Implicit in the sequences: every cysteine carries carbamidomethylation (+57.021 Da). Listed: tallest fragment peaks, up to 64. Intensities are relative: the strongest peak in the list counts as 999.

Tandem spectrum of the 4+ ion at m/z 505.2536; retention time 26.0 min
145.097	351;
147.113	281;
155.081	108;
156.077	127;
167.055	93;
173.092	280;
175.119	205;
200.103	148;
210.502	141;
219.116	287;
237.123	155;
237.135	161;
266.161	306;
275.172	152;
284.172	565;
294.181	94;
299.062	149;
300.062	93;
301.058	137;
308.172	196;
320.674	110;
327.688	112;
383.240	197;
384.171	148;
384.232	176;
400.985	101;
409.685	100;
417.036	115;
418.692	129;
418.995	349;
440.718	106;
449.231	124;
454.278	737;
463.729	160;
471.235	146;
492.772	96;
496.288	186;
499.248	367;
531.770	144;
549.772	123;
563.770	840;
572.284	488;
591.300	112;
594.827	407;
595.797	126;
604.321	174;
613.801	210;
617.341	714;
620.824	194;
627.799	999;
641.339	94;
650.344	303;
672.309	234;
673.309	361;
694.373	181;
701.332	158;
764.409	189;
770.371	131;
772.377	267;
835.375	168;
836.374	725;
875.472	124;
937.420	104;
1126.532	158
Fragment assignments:
* 147.113 = y1
* 284.172 = y2
* 383.240 = y3
* 454.278 = y4
* 617.341 = y5
* 764.409 = y6
* 591.300 = y15+++
* 384.171 = b3
* 463.729 = b8++
* 499.248 = b9++
* 1126.532 = b10
* 563.770 = b10++
* 627.799 = b11++
* 701.332 = b12++
* 266.161 = y2-H2O
* 219.116 = a2
* 308.172 = internal-AVH
* 471.235 = internal-YAVH
Proposed peptide: M[Oxidation]VHLSRGEAEQFYAVHK (0.99)
Modifications: oxidation on M1
Calculated mass: 2016.9840 Da
Cleavages seen: 11 of 16
Protein match: Nucleoside diphosphate kinase (ndk, Q0K958)
Location: 39-55
Observed mass: 2016.985 Da
Stretches of unproven order: M1-V2, L4-E8

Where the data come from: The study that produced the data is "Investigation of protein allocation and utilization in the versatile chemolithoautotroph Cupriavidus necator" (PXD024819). The analysed material came from Cupriavidus necator H16. The sample: strain: H16 (DSM 428); genome: GCA_000009285.2; material: whole cells; setting: chemostat steady state; medium: minimal medium, ammonium limitation (fructose carbon source); dilution rate: 0.20 per hour. Protease: trypsin. The instrument in this experiment was Q Exactive HF; ions were fragmented by HCD.